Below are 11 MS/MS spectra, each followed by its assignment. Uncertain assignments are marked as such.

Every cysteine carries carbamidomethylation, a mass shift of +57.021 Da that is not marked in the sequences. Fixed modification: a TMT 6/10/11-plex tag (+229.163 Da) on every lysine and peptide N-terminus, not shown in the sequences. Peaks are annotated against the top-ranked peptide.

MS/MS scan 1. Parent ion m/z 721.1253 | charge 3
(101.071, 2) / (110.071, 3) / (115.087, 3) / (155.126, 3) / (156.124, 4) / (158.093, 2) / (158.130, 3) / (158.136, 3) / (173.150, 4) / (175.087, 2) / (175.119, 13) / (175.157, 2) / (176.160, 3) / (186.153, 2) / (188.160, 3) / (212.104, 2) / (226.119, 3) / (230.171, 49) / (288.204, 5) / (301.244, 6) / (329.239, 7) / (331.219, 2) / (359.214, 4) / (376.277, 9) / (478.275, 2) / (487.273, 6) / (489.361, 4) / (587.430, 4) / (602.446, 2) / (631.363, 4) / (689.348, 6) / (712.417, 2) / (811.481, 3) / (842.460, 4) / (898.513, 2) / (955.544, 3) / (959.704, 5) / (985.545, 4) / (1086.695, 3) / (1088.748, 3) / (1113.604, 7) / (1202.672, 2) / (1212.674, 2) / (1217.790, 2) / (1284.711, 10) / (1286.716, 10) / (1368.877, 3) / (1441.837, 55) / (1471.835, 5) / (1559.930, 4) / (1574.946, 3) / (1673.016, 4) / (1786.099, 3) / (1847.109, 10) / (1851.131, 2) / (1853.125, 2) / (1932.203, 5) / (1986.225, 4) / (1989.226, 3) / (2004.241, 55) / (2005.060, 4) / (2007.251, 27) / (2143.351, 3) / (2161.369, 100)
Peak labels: {"376.277": "y(1)", "489.361": "y(2)", "602.446": "y(3)", "959.704": "y(4)", "1088.748": "y(5)", "1217.790": "y(6)", "1574.946": "y(9)", "587.430": "b(1)", "1202.672": "b(6)", "1559.930": "b(7)", "1673.016": "b(8)", "1786.099": "b(9)", "2161.369": "p", "230.171": "whole tag"}
Best match: KVEEEEKLLK - 90%

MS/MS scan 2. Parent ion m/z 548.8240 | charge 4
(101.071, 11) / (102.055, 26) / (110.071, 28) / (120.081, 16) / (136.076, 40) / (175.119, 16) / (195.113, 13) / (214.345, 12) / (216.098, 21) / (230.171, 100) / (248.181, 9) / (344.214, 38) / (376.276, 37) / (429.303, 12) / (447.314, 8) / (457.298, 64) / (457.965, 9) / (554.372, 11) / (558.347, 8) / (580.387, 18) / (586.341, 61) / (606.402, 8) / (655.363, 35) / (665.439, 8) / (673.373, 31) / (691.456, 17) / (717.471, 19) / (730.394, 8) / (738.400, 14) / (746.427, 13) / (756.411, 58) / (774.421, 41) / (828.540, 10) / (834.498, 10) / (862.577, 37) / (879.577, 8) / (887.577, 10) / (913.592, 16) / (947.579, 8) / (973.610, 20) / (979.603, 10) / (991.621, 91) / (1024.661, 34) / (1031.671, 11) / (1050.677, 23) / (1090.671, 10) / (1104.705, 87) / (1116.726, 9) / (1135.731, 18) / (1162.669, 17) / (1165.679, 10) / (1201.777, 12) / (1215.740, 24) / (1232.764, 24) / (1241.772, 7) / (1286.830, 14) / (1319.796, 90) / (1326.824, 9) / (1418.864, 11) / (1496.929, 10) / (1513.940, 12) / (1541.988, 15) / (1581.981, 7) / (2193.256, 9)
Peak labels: {"376.276": "y(1)", "862.577": "y(3)", "991.621": "y(4)", "1104.705": "y(5)", "1232.764": "y(6)", "1319.796": "y(7)", "1418.864": "y(8)", "344.214": "b(1)", "457.298": "b(2)", "586.341": "b(3)", "673.373": "b(4)", "774.421": "b(5)", "973.610": "y(4)-H2O", "1215.740": "y(6)-NH3", "655.363": "b(4)-H2O", "756.411": "b(5)-H2O", "429.303": "a(2)", "558.347": "a(3)", "746.427": "a(5)", "216.098": "int SQ", "101.071": "imm Q", "102.055": "imm E", "230.171": "whole tag"}
Best match: NLESTVSQIEKEK - 99%

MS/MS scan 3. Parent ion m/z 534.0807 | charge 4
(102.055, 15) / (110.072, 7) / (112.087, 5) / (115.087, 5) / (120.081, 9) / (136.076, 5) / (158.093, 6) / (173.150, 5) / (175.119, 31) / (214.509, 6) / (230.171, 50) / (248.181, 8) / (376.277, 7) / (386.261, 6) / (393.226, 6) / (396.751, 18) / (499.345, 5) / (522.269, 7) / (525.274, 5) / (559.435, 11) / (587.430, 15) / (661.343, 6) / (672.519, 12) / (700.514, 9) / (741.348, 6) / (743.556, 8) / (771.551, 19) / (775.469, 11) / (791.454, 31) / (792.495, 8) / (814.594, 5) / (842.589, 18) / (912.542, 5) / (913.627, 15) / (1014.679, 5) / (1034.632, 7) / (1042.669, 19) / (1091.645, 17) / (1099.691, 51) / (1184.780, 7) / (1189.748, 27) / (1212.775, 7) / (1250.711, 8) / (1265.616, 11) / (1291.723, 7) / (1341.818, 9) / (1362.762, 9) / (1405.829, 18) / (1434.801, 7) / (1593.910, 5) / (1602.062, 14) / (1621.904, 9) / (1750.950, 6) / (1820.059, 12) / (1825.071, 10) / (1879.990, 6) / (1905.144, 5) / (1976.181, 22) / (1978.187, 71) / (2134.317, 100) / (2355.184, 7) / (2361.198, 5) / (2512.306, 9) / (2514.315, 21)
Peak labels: {"175.119": "y(1)", "792.495": "y(4)", "396.751": "y(4) 2+", "1034.632": "y(6)", "1091.645": "y(7)", "1291.723": "y(9)", "1362.762": "y(10)", "587.430": "b(1)", "700.514": "b(2)", "771.551": "b(3)", "842.589": "b(4)", "913.627": "b(5)", "1042.669": "b(6)", "1099.691": "b(7)", "1212.775": "b(8)", "1341.818": "b(9)", "158.093": "y(1)-NH3", "775.469": "y(4)-NH3", "559.435": "a(1)", "672.519": "a(2)", "743.556": "a(3)", "814.594": "a(4)", "1014.679": "a(6)", "1184.780": "a(8)", "102.055": "imm E", "112.087": "imm R-NH3", "136.076": "imm Y", "230.171": "whole tag"}
Best match: KLAAAEGLEPKYR - 99%

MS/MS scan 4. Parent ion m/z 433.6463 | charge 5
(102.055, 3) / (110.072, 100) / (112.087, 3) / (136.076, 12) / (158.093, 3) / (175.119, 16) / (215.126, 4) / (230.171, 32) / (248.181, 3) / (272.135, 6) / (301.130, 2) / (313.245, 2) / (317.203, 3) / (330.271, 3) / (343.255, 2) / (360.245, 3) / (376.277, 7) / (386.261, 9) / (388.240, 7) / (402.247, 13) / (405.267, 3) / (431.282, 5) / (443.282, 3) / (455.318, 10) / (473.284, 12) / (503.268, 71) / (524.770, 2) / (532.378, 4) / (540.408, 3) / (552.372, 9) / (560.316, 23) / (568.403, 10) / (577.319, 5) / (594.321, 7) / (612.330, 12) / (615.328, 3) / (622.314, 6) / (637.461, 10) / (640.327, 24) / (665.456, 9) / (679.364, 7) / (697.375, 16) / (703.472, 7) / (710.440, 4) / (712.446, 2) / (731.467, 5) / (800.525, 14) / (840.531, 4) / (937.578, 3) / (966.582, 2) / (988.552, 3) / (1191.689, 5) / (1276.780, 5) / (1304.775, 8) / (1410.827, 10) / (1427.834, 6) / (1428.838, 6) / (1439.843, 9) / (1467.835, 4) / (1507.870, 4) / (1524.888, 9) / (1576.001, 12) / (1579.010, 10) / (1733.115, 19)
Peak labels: {"175.119": "y(1)", "402.247": "y(3)", "473.284": "y(4)", "560.316": "y(5)", "697.375": "y(6)", "1427.834": "y(10)", "1524.888": "y(11)", "317.203": "b(1)", "388.240": "b(2)", "503.268": "b(3)", "640.327": "b(4)", "1191.689": "b(7)", "1304.775": "b(8)", "1467.835": "b(9)", "158.093": "y(1)-NH3", "272.135": "y(2)-NH3", "679.364": "y(6)-H2O", "1507.870": "y(11)-NH3", "622.314": "b(4)-H2O", "360.245": "a(2)", "612.330": "a(4)", "1276.780": "a(8)", "1439.843": "a(9)", "301.130": "int YH", "455.318": "int PK", "552.372": "int PPK", "568.403": "int PKL", "665.456": "int PPKL", "731.467": "int PKLY", "110.072": "imm H", "112.087": "imm R-NH3", "136.076": "imm Y", "230.171": "whole tag", "1428.838": "y(10) iso1"}
Best match: SADHPPKLYHSALNR - 99%

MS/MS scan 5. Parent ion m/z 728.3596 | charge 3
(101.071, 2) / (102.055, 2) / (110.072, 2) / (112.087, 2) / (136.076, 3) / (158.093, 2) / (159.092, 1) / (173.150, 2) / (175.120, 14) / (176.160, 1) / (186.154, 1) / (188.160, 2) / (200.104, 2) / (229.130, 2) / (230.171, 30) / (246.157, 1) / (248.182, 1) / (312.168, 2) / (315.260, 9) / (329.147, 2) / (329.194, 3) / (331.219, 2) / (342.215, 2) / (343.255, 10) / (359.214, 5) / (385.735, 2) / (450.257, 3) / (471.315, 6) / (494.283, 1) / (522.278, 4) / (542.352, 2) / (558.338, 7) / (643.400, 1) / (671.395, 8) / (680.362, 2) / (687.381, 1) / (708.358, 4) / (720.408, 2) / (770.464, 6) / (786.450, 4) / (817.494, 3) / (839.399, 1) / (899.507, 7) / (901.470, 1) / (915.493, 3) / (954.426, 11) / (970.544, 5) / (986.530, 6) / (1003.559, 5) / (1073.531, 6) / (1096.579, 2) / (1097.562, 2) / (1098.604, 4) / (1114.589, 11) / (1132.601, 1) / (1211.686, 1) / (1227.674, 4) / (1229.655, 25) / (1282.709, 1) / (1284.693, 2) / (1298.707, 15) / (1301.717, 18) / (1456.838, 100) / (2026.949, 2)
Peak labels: {"175.120": "y(1)", "329.194": "y(3)", "817.494": "y(5)", "1003.559": "y(7)", "1132.601": "y(8)", "1229.655": "y(9)", "359.214": "b(1)", "522.278": "b(2)", "708.358": "b(3)", "839.399": "b(4)", "954.426": "b(5)", "158.093": "y(1)-NH3", "312.168": "y(3)-NH3", "986.530": "y(7)-NH3", "1114.589": "y(8)-H2O", "331.219": "a(1)", "494.283": "a(2)", "680.362": "a(3)", "901.470": "int PEGEMK", "102.055": "imm E", "112.087": "imm R-NH3", "136.076": "imm Y", "159.092": "imm W", "230.171": "whole tag"}
Best match: EYWMDPEGEMKPGR - 99%

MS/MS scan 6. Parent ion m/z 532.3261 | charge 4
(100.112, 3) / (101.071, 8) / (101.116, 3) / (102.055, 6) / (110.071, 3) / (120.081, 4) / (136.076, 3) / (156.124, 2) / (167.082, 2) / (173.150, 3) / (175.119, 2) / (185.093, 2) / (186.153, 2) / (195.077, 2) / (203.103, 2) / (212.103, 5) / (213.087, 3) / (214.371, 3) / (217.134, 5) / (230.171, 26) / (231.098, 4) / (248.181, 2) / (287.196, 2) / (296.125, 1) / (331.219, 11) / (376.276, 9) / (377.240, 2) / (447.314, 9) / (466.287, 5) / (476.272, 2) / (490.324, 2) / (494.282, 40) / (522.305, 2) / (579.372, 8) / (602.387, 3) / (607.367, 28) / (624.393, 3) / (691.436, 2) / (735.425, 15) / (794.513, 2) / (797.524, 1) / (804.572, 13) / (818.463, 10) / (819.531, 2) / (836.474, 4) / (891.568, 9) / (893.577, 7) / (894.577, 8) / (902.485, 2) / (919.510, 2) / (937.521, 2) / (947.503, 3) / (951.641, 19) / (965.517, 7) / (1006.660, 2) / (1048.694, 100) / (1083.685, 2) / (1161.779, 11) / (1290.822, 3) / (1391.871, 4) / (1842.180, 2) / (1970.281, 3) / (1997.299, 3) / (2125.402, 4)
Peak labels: {"376.276": "y(1)", "447.314": "y(2)", "804.572": "y(3)", "951.641": "y(4)", "1048.694": "y(5)", "1161.779": "y(6)", "1290.822": "y(7)", "1391.871": "y(8)", "331.219": "b(1)", "494.282": "b(2)", "607.367": "b(3)", "735.425": "b(4)", "836.474": "b(5)", "965.517": "b(6)", "476.272": "b(2)-H2O", "818.463": "b(5)-H2O", "947.503": "b(6)-H2O", "466.287": "a(2)", "579.372": "a(3)", "937.521": "a(6)", "203.103": "int TE-CO", "213.087": "int TE-H2O", "231.098": "int TE", "602.387": "int PFK", "101.071": "imm Q", "102.055": "imm E", "120.081": "imm F", "136.076": "imm Y", "230.171": "whole tag"}
Best match: TYIQTELPFKAK - 99%

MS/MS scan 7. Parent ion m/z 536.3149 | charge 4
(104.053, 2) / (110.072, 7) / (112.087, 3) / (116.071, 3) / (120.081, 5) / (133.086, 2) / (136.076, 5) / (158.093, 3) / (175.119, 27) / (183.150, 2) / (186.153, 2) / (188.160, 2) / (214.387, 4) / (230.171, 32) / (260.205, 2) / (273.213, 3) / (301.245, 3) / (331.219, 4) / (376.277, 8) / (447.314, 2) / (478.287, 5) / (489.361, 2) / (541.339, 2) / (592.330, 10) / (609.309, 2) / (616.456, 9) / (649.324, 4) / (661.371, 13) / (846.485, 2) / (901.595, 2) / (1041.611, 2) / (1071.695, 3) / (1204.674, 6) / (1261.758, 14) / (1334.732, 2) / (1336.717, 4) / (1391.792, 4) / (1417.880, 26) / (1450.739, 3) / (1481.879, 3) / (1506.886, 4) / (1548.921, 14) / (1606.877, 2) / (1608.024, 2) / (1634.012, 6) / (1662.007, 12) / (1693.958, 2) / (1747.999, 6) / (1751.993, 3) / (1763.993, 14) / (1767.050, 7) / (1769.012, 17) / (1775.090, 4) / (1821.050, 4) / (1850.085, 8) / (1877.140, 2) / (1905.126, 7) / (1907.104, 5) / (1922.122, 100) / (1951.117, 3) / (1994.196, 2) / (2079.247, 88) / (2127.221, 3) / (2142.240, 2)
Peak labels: {"175.119": "y(1)", "661.371": "y(5)", "1481.879": "b(6)", "158.093": "y(1)-NH3", "1747.999": "y(10)-H2O", "1417.880": "b(6)-CH4SO", "1548.921": "b(7)-CH4SO", "1662.007": "b(8)-CH4SO", "1775.090": "b(9)-CH4SO", "1821.050": "b(9)-H2O", "1951.117": "b(10)-NH3", "2142.240": "p", "104.053": "imm M", "112.087": "imm R-NH3", "120.081": "imm F", "230.171": "whole tag"}
Best match: M(ox)KQFKDMLLER - 60%

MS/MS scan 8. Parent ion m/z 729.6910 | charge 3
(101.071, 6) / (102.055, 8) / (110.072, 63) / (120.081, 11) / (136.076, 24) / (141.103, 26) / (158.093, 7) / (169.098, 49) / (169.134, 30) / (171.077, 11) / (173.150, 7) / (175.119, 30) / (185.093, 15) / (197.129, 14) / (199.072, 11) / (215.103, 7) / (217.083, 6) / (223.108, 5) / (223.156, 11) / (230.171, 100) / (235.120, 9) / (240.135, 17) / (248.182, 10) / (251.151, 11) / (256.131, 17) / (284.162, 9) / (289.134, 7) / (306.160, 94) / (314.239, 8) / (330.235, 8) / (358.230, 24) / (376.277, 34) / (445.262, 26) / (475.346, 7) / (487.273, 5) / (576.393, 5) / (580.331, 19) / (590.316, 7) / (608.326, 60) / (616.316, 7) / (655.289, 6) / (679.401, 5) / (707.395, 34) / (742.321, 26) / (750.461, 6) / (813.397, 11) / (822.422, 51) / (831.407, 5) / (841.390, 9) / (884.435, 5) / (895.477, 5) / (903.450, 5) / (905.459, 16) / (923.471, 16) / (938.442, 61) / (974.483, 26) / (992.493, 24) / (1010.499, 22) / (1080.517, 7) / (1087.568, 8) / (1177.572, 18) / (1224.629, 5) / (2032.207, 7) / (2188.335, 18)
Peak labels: {"175.119": "y(1)", "306.160": "y(2)", "655.289": "y(5)", "742.321": "y(6)", "841.390": "y(7)", "938.442": "y(8)", "1080.517": "y(10)", "1177.572": "y(11)", "358.230": "b(1)", "445.262": "b(2)", "608.326": "b(3)", "707.395": "b(4)", "822.422": "b(5)", "923.471": "b(6)", "1010.499": "b(7)", "158.093": "y(1)-NH3", "289.134": "y(2)-NH3", "590.316": "b(3)-H2O", "905.459": "b(6)-H2O", "992.493": "b(7)-H2O", "330.235": "a(1)", "580.331": "a(3)", "679.401": "a(4)", "895.477": "a(6)", "141.103": "int PA-CO", "169.098": "int PA", "169.134": "int PV-CO", "185.093": "int SP", "197.129": "int PV", "199.072": "int DT-H2O", "215.103": "int VD", "217.083": "int DT", "240.135": "int PAA", "256.131": "int SPA", "284.162": "int PVS", "101.071": "imm Q", "136.076": "imm Y", "230.171": "whole tag"}
Best match: QSYVDTSPAAPVSYADMR - 99%

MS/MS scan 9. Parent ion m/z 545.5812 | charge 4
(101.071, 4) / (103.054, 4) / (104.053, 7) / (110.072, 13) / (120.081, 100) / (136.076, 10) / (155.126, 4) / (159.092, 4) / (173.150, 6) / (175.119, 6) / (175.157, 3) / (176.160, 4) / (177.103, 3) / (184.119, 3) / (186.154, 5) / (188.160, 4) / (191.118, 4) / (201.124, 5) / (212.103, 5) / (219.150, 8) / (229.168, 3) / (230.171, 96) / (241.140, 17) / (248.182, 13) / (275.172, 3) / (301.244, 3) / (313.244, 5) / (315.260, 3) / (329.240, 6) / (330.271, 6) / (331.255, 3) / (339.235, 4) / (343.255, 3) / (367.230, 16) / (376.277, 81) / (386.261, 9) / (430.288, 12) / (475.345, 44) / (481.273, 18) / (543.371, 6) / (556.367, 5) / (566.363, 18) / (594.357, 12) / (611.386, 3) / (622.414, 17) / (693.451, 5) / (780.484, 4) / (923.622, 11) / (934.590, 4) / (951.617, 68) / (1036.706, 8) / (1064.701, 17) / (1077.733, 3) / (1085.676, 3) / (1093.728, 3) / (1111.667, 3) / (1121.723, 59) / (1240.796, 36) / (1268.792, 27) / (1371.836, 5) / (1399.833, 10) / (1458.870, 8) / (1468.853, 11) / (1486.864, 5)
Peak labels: {"376.277": "y(1)", "475.345": "y(2)", "622.414": "y(3)", "693.451": "y(4)", "780.484": "y(5)", "367.230": "b(1)", "184.119": "b(1) 2+", "481.273": "b(2)", "241.140": "b(2) 2+", "594.357": "b(3)", "951.617": "b(4)", "1064.701": "b(5)", "1121.723": "b(6)", "1268.792": "b(7)", "1399.833": "b(8)", "1486.864": "b(9)", "934.590": "b(4)-NH3", "1468.853": "b(9)-H2O", "339.235": "a(1)", "566.363": "a(3)", "923.622": "a(4)", "1036.706": "a(5)", "1093.728": "a(6)", "1240.796": "a(7)", "1371.836": "a(8)", "1458.870": "a(9)", "104.053": "imm M", "110.072": "imm H", "120.081": "imm F", "230.171": "whole tag"}
Best match: HNLKLGFMSAFVK - 99%

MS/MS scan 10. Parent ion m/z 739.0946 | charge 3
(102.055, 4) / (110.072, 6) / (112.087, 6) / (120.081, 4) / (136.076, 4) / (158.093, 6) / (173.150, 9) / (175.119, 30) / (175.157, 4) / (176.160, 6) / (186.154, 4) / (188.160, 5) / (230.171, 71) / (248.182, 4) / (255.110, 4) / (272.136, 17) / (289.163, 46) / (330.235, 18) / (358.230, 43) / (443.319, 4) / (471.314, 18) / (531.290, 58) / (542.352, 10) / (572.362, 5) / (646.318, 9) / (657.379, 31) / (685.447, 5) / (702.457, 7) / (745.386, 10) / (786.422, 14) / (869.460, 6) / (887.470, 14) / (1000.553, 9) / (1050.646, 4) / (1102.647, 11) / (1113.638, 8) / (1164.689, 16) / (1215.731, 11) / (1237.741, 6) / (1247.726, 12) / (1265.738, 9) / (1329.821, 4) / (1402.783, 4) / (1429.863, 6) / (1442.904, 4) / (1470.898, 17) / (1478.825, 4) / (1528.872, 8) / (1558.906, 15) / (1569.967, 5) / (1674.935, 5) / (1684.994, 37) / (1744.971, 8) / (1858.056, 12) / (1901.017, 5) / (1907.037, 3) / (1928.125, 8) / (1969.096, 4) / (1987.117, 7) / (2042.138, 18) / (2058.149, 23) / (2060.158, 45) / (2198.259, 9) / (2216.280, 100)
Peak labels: {"175.119": "y(1)", "289.163": "y(2)", "531.290": "y(4)", "646.318": "y(5)", "745.386": "y(6)", "1102.647": "y(7)", "1215.731": "y(8)", "1429.863": "y(10)", "1558.906": "y(11)", "1744.971": "y(13)", "1858.056": "y(14)", "358.230": "b(1)", "471.314": "b(2)", "542.352": "b(3)", "657.379": "b(4)", "786.422": "b(5)", "887.470": "b(6)", "1000.553": "b(7)", "1113.638": "b(8)", "1470.898": "b(9)", "1569.967": "b(10)", "1684.994": "b(11)", "158.093": "y(1)-NH3", "272.136": "y(2)-NH3", "869.460": "b(6)-H2O", "330.235": "a(1)", "443.319": "a(2)", "1442.904": "a(9)", "572.362": "int KVD", "685.447": "int LKVD", "102.055": "imm E", "112.087": "imm R-NH3", "230.171": "whole tag"}
Best match: QLADETLLKVDLENR - 99%

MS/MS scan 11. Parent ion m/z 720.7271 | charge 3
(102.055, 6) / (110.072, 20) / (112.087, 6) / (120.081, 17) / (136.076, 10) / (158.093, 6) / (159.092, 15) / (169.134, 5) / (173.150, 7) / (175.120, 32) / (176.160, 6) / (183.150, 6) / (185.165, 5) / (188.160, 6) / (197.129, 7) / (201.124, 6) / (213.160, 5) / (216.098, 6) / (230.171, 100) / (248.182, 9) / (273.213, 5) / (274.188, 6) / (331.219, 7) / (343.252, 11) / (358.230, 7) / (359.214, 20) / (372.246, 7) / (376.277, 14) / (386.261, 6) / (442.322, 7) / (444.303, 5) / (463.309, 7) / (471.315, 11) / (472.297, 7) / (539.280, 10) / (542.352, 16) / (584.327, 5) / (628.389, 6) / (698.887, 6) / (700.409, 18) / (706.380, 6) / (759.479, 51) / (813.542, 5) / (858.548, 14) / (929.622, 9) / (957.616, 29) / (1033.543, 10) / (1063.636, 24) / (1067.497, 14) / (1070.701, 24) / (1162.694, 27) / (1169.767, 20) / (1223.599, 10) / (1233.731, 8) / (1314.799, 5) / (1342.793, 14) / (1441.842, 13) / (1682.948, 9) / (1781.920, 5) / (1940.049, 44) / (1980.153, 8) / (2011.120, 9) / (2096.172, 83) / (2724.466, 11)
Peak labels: {"376.277": "y(1)", "463.309": "y(2)", "359.214": "b(1)", "472.297": "b(2)", "700.409": "b(4)", "1033.543": "b(7)", "706.380": "y(4)-CH4SO", "1063.636": "y(5)-CH4SO", "331.219": "a(1)", "444.303": "a(2)", "102.055": "imm E", "120.081": "imm F", "230.171": "whole tag"}
Best match: EILDAFDKM(ox)CSK - 90%

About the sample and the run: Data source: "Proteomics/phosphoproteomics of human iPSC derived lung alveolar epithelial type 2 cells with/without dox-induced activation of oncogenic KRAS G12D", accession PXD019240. The sample under study is from Homo sapiens. The sample was digested using trypsin. The instrument in this experiment was Q Exactive HF-X. Where isotope peaks gave a fragment's charge, it was converted to its singly charged m/z.